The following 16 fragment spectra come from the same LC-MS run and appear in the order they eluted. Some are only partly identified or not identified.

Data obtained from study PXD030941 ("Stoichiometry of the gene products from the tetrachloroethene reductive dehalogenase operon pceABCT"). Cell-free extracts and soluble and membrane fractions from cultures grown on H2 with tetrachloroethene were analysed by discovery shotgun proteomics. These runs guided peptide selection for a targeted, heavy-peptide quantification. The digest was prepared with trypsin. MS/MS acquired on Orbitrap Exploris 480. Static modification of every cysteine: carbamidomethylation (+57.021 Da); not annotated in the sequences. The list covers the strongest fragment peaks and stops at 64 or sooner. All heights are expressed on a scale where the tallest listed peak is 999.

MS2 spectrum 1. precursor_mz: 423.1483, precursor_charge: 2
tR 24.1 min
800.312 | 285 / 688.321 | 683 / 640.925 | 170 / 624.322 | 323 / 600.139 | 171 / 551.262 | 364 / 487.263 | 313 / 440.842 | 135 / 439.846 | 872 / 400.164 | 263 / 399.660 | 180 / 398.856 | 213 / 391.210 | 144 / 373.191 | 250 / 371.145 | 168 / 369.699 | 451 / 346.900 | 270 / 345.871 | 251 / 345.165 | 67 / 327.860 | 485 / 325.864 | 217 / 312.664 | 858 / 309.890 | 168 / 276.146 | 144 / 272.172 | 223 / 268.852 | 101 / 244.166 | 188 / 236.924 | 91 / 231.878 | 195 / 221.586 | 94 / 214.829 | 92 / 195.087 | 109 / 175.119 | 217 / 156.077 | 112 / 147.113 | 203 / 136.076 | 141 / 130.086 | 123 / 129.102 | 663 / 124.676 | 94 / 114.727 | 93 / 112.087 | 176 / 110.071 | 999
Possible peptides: no reliable match
Neutral mass: 844.282 Da

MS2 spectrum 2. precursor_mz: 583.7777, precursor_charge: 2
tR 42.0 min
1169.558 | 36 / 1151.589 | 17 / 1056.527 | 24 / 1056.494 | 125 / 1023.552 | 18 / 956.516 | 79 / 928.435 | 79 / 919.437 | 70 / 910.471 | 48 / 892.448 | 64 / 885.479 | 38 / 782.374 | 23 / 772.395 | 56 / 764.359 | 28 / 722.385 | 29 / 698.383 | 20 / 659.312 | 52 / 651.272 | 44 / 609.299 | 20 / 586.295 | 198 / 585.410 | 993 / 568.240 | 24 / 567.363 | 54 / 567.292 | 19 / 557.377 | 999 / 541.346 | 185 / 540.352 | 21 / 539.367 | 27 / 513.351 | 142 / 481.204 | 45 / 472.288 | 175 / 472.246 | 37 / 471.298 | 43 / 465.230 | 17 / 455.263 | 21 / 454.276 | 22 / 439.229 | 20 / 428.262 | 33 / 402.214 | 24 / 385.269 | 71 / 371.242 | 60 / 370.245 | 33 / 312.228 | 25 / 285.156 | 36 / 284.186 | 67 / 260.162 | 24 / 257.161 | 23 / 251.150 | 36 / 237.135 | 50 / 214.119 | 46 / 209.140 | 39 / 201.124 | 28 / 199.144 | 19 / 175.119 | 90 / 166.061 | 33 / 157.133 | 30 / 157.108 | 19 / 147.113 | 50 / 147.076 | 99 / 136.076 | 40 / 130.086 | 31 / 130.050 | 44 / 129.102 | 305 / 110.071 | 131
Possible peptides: no confident match
Neutral mass: 1165.541 Da

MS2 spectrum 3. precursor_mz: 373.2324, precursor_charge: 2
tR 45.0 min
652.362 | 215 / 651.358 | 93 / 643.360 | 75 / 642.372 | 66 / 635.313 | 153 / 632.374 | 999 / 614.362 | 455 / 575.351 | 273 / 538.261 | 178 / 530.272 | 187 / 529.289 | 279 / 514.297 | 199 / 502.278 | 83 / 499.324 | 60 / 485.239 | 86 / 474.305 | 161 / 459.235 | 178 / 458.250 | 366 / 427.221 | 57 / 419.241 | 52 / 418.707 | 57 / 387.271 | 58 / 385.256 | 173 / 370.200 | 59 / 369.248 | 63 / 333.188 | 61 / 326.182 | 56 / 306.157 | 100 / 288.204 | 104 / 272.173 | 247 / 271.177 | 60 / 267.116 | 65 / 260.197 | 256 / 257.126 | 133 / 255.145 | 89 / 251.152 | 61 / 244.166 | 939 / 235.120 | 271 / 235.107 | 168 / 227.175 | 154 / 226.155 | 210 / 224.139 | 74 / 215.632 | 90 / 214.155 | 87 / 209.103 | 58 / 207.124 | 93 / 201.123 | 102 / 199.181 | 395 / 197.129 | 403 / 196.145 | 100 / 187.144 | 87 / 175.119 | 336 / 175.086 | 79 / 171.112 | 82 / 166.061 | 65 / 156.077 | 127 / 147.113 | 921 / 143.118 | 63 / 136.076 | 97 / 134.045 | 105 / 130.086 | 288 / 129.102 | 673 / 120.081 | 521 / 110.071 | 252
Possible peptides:
  IGTSVLR (0.95)
Neutral mass: 744.450 Da
Order not shown by the fragments: none
Peak annotations: a2 = 143.118, b2 = 171.112, y1 = 175.119, a3 = 244.166, y2-NH3 = 271.177, y2 = 288.204, y3 = 387.271, y4 = 474.305, y5 = 575.351, y6-H2O = 614.362, y6 = 632.374

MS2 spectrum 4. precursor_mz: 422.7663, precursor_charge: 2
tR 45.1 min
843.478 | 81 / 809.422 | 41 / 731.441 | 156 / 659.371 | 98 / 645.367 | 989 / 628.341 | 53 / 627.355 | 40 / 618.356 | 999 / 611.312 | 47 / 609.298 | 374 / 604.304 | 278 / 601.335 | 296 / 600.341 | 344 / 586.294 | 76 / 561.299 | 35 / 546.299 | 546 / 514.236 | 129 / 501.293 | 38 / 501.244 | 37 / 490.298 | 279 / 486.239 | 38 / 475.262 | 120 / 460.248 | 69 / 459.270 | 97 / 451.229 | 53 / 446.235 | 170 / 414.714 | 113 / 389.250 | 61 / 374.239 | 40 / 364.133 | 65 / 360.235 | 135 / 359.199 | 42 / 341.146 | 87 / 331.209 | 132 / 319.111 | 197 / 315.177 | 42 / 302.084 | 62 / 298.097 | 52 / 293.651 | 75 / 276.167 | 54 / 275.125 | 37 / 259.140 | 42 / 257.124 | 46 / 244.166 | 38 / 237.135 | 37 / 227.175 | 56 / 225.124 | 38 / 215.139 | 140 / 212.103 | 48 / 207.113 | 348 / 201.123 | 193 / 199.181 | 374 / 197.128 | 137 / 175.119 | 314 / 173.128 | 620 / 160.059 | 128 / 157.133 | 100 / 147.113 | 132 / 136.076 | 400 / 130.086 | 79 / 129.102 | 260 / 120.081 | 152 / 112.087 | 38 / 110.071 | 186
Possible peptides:
  LIQTITR (0.95)
Neutral mass: 843.518 Da
Order not shown by the fragments: none
Peak annotations: Imm-R-NH3 = 112.087, y1 = 175.119, a2 = 199.181, b2 = 227.175, y2-NH3 = 259.140, y2 = 276.167, y3 = 389.250, y4 = 490.298, y5-H2O = 600.341, y5-NH3 = 601.335, y5 = 618.356, y6 = 731.441

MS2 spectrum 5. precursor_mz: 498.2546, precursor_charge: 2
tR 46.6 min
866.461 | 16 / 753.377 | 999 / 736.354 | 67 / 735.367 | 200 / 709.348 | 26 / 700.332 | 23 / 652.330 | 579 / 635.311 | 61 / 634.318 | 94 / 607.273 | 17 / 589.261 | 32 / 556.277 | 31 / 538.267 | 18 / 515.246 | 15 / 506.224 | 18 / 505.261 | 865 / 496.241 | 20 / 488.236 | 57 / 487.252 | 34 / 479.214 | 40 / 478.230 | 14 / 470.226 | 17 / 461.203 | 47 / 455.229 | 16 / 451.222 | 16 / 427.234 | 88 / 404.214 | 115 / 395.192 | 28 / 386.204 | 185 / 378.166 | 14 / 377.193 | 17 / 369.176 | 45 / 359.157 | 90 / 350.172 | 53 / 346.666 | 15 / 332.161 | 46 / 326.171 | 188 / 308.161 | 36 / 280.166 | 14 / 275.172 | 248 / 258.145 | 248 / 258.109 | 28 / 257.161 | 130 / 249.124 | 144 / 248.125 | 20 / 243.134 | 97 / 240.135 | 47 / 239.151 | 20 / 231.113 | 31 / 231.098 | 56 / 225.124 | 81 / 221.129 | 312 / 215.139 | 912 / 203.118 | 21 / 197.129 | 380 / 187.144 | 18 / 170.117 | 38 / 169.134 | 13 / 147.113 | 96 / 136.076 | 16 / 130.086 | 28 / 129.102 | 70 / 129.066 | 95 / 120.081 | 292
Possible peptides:
  EITFTEQK (0.99)
Neutral mass: 994.495 Da
Order not shown by the fragments: none
Peak annotations: Imm-F = 120.081, y1-H2O = 129.102, y1-NH3 = 130.086, y1 = 147.113, a2 = 215.139, internal TF-CO = 221.129, b2-H2O = 225.124, internal TE = 231.098, internal TF-H2O = 231.113, b2 = 243.134, internal TF = 249.124, y2-H2O = 257.161, internal EQ = 258.109, y2-NH3 = 258.145, y2 = 275.172, b3-H2O = 326.171, internal TFT-H2O = 332.161, internal TFT = 350.172, internal TEQ = 359.157, y6++ = 377.193, internal FTE = 378.166, y3-H2O = 386.204, y3 = 404.214, internal TFTE = 479.214, y4-H2O = 487.252, y4-NH3 = 488.236, y4 = 505.261, internal FTEQ = 506.224, y5-H2O = 634.318, y5 = 652.330, y6-H2O = 735.367, y6-NH3 = 736.354, y6 = 753.377, y7 = 866.461

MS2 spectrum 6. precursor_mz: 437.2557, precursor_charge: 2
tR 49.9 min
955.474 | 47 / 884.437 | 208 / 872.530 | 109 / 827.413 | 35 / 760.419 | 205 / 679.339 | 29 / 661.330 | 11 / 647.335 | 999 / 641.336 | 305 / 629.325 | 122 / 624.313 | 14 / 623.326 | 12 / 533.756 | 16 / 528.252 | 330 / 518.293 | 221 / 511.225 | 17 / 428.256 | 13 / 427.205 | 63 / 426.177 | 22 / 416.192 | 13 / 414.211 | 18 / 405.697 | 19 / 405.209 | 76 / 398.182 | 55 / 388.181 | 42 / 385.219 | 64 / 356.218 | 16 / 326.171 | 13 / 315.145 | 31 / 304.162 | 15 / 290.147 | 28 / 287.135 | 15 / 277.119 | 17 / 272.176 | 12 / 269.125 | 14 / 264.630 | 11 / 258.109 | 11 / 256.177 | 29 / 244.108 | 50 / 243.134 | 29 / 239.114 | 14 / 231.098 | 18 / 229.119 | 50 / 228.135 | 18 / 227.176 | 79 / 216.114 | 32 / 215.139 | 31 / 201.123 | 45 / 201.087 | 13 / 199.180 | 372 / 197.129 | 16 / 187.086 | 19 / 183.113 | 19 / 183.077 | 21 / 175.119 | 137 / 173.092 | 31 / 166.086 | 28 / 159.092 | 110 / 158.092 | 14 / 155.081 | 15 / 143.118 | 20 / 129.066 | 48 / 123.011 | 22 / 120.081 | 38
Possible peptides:
  LIEITER (0.98)
Neutral mass: 872.497 Da
Order not shown by the fragments: none
Peak annotations: y1-NH3 = 158.092, y1 = 175.119, internal IT-H2O = 197.129, a2 = 199.180, internal IT = 215.139, b2 = 227.176, internal TE = 231.098, internal IE = 243.134, y2-NH3 = 287.135, y2 = 304.162, b3 = 356.218, y3-NH3 = 388.181, y3 = 405.209, y4 = 518.293, y5-H2O = 629.325, y5 = 647.335, y6 = 760.419
Probable co-eluting peptide: GAVEAGWITHDR (3+), giving b2 = 129.066, b3 = 228.135, y2 = 290.147, y3 = 427.205, y4 = 528.252, y5 = 641.336, y6 = 827.413, y7 = 884.437, y8 = 955.474

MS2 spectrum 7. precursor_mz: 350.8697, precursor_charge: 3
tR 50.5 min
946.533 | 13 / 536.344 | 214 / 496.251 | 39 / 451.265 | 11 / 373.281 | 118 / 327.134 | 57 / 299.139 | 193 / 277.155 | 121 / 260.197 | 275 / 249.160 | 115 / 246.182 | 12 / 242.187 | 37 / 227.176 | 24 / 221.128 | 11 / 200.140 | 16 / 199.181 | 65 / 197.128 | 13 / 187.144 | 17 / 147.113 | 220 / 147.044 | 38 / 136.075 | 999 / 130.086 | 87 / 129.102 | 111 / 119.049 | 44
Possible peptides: not identified
Neutral mass: 1049.587 Da

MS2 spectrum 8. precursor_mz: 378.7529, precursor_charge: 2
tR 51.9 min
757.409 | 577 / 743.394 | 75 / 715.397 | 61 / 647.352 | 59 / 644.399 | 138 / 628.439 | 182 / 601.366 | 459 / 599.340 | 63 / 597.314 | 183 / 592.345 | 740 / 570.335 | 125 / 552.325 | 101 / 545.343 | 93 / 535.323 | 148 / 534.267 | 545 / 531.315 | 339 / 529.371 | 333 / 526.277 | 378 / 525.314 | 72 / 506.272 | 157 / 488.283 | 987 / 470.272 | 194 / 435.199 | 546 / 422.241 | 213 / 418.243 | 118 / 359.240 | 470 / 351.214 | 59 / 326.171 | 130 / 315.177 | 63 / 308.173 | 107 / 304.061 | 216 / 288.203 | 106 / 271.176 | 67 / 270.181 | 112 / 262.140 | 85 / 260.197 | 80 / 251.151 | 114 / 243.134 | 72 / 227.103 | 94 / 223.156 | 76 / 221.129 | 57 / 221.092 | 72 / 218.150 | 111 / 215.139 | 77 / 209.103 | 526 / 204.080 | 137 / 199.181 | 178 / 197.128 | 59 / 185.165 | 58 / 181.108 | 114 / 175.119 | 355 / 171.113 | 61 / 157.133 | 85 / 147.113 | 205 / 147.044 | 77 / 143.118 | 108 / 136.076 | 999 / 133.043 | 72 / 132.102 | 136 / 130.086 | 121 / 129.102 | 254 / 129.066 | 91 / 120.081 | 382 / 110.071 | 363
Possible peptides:
  GAVGVLIK (0.60)
Neutral mass: 755.491 Da
Peak annotations: b2 = 129.066, y1-H2O = 129.102, y1-NH3 = 130.086, y1 = 147.113, y2 = 260.197, y5 = 529.371, y6 = 628.439

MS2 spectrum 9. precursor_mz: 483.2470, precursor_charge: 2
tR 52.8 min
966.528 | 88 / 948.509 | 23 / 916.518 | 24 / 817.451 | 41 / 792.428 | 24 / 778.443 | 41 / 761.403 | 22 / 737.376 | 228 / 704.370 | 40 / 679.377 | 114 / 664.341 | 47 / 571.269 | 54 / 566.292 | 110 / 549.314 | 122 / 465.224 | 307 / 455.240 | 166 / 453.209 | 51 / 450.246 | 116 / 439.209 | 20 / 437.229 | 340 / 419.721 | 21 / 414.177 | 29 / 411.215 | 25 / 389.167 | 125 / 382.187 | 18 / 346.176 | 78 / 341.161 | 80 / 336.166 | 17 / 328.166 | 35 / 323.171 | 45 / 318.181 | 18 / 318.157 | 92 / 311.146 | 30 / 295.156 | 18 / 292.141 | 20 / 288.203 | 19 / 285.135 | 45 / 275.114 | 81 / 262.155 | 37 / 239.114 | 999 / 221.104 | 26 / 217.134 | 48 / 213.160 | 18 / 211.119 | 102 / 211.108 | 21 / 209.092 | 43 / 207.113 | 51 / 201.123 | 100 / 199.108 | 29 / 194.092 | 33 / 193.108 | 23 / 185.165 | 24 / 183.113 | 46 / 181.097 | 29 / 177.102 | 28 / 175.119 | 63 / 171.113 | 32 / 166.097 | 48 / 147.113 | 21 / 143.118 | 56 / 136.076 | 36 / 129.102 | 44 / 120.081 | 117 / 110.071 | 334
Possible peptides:
  EVGMVFQR (0.70)
Neutral mass: 964.479 Da
Peak annotations: Imm-F = 120.081, y1 = 175.119, a2 = 201.123, b2-H2O = 211.108, y3 = 450.246, y4 = 549.314, y6 = 737.376
Probable co-eluting peptide: ADVLIYDR (2+), giving y3 = 453.209, y4 = 566.292, y5 = 679.377, y6 = 778.443

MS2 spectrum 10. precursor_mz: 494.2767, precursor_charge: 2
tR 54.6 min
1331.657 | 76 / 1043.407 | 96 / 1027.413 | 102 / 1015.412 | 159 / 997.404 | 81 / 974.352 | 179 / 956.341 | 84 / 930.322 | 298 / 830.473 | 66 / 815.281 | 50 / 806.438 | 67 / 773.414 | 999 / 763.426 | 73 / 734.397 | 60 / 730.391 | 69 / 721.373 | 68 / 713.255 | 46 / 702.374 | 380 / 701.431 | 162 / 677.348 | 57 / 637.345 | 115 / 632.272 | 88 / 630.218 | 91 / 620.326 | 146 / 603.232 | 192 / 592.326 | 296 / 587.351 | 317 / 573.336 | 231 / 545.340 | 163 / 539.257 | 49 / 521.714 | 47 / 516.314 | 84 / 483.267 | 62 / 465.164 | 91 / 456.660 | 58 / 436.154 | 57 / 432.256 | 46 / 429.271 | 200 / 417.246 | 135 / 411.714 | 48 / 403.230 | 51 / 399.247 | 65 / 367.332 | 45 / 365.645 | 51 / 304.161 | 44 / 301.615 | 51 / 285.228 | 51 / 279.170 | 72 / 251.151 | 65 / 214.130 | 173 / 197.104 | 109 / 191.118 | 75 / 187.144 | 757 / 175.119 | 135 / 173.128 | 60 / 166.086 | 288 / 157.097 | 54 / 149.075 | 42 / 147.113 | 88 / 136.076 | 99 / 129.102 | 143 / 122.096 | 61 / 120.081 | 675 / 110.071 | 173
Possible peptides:
  TLADALVER (0.99)
Neutral mass: 986.539 Da
Order not shown by the fragments: T1-L2
Peak annotations: y1 = 175.119, a2 = 187.144, y2 = 304.161, y3 = 403.230, y4 = 516.314, y5 = 587.351, y6 = 702.374, y7 = 773.414

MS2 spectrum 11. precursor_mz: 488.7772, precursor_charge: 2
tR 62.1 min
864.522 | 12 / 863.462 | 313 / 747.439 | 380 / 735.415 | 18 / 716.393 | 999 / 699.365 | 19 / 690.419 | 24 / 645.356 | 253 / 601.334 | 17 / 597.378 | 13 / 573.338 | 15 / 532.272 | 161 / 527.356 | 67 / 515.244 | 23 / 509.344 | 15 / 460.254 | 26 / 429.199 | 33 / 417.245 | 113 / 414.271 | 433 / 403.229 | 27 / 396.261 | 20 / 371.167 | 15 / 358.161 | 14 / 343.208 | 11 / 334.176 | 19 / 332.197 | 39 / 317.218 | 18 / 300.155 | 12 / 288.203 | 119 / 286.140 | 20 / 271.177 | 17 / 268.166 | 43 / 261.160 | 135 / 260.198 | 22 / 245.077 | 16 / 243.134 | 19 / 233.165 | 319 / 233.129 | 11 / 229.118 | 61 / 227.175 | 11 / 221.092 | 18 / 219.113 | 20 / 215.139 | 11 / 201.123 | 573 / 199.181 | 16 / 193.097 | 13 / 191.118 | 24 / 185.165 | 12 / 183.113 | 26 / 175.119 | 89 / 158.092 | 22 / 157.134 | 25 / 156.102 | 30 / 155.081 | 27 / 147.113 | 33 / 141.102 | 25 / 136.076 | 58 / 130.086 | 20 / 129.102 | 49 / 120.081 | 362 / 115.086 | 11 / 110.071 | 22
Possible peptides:
  LFAIDEIR (0.98)
Neutral mass: 975.540 Da
Order not shown by the fragments: none
Peak annotations: Imm-F = 120.081, y1-NH3 = 158.092, y1 = 175.119, internal FA-CO = 191.118, internal ID-CO = 201.123, internal EI-CO = 215.139, internal FA = 219.113, internal ID = 229.118, a2 = 233.165, internal EI = 243.134, internal DE = 245.077, b2 = 261.160, y2-NH3 = 271.177, y2 = 288.203, internal AID = 300.155, b3 = 332.197, internal IDE = 358.161, y3 = 417.245, internal AIDE = 429.199, y4-NH3 = 515.244, y4 = 532.272, y5 = 645.356, y6-NH3 = 699.365, y6 = 716.393, y7 = 863.462

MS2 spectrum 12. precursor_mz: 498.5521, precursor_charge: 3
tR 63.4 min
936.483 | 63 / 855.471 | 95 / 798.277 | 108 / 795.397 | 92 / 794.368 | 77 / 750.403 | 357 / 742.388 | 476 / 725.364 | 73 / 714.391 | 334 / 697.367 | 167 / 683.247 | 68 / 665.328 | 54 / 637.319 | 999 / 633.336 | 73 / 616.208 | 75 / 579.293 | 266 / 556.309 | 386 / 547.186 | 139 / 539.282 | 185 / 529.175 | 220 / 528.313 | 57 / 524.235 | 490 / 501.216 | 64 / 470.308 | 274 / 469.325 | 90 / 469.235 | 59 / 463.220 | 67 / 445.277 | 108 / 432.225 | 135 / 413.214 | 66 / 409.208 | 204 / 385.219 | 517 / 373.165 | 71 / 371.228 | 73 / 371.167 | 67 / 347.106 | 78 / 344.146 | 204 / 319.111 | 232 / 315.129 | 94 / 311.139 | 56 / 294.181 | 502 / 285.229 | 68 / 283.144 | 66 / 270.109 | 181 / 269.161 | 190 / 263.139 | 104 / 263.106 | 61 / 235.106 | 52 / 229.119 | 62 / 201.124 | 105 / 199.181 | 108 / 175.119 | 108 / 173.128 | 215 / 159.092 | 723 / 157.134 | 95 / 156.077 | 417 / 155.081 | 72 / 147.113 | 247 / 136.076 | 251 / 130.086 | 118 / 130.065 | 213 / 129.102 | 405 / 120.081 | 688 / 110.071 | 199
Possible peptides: no reliable match
Neutral mass: 1492.634 Da
Seems to contain ions of: KIEGQWLIDDFK (3+), giving y1 = 147.113, y2 = 294.181, b3 = 371.228, y3 = 409.208, y4 = 524.235, b5 = 556.309, y5 = 637.319, b6 = 742.388, y6 = 750.403, b7 = 855.471, y7 = 936.483

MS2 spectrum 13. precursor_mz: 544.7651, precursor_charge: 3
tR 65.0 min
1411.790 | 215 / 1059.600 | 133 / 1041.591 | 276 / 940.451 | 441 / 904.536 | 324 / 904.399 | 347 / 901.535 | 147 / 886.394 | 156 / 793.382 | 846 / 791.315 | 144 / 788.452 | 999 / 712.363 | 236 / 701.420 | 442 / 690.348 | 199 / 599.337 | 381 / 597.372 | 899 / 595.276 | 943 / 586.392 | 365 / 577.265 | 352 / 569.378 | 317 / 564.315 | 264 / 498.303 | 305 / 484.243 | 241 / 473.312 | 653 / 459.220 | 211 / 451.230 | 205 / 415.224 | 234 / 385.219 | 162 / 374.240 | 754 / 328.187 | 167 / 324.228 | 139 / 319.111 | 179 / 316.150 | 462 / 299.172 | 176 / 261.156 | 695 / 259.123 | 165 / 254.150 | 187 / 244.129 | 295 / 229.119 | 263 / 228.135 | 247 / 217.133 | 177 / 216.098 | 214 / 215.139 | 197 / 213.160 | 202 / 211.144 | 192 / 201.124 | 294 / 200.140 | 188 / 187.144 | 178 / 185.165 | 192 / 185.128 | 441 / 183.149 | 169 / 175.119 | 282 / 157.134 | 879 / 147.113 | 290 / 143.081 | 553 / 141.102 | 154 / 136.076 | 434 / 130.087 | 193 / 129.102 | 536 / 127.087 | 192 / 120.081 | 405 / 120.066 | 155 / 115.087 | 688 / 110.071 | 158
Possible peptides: unidentified
Neutral mass: 1631.273 Da

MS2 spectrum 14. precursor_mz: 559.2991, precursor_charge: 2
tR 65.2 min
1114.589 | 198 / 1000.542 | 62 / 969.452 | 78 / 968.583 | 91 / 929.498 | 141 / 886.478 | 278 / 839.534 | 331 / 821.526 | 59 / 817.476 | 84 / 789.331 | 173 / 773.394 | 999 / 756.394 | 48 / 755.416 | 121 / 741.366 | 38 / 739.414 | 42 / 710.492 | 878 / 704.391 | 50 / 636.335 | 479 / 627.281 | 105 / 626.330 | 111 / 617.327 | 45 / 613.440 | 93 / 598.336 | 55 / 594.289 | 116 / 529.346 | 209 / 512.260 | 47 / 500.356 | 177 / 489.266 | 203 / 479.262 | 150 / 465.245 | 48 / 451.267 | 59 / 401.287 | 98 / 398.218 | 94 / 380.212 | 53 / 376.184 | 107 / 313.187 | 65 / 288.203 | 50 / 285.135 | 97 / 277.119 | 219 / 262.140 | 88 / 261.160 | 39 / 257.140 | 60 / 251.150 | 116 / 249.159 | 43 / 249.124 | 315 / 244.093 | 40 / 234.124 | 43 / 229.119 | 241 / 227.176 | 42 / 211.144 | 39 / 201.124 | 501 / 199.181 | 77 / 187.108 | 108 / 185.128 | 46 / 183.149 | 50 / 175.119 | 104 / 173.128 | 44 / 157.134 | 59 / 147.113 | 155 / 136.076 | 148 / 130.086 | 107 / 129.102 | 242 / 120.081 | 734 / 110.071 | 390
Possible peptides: no peptide assigned
Neutral mass: 1116.584 Da
Seems to contain ions of: DLLHFLNDK (2+), giving y1 = 147.113, b2 = 229.119, y2 = 262.140, y3 = 376.184, b4 = 479.262, y4 = 489.266, b5 = 626.330, y5 = 636.335, b6 = 739.414, y6 = 773.394, y7 = 886.478

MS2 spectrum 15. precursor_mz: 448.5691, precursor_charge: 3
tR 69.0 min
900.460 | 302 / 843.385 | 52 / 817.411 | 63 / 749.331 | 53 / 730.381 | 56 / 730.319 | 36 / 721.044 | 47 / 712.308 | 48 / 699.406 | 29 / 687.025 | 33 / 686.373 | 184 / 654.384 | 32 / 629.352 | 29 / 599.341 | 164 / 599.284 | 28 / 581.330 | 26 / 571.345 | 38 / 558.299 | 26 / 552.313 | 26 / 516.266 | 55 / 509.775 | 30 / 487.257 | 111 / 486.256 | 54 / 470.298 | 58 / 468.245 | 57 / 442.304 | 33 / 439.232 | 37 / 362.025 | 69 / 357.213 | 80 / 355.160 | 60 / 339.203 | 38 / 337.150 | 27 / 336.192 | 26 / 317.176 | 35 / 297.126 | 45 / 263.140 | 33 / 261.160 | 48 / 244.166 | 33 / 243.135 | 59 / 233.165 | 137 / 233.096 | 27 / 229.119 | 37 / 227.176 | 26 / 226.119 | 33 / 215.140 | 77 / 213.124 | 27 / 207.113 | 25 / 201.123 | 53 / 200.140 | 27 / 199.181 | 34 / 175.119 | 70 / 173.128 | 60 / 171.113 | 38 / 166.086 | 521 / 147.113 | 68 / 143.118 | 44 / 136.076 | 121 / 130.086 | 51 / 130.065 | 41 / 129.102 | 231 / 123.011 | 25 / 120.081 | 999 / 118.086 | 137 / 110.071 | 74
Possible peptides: unidentified
Neutral mass: 1342.685 Da

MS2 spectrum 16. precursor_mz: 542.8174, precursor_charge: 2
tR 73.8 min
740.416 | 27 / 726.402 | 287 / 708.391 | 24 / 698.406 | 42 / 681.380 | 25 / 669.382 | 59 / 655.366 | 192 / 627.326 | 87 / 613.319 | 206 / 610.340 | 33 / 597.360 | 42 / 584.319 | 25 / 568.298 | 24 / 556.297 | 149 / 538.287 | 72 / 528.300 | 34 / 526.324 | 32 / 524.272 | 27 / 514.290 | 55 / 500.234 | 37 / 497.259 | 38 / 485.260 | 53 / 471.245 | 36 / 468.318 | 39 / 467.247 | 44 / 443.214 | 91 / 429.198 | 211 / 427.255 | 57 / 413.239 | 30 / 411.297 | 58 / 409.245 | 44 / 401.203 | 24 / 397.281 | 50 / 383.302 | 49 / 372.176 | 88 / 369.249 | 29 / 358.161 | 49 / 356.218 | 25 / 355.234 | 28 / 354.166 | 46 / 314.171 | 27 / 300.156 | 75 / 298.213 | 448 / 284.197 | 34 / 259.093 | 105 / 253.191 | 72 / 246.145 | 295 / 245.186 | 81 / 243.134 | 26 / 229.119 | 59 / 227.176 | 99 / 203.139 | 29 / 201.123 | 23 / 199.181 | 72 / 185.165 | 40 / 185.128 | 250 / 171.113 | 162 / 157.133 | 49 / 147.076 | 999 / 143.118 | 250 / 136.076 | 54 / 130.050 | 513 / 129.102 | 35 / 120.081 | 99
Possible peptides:
  AVEEILALVQ (0.95)
Neutral mass: 1083.620 Da
Order not shown by the fragments: A1-V2
Peak annotations: y1-NH3 = 130.050, a2 = 143.118, y1 = 147.076, internal LA-CO = 157.133, b2 = 171.113, internal LA = 185.128, internal IL-CO = 199.181, internal IL = 227.176, y2-NH3 = 229.119, internal EI = 243.134, y2 = 246.145, internal EE = 259.093, internal ALV = 284.197, internal ILA = 298.213, b3 = 300.156, internal EEI-H2O = 354.166, internal EIL = 356.218, internal VEE = 358.161, internal EEI = 372.176, internal LALV = 397.281, a4 = 401.203, internal ILAL = 411.297, y4-NH3 = 413.239, internal EILA = 427.255, b4 = 429.198, internal VEEI = 471.245, internal EEIL = 485.260, b5-H2O = 524.272, y5-NH3 = 526.324, b6 = 655.366, a7 = 698.406, b7-H2O = 708.391, b7 = 726.402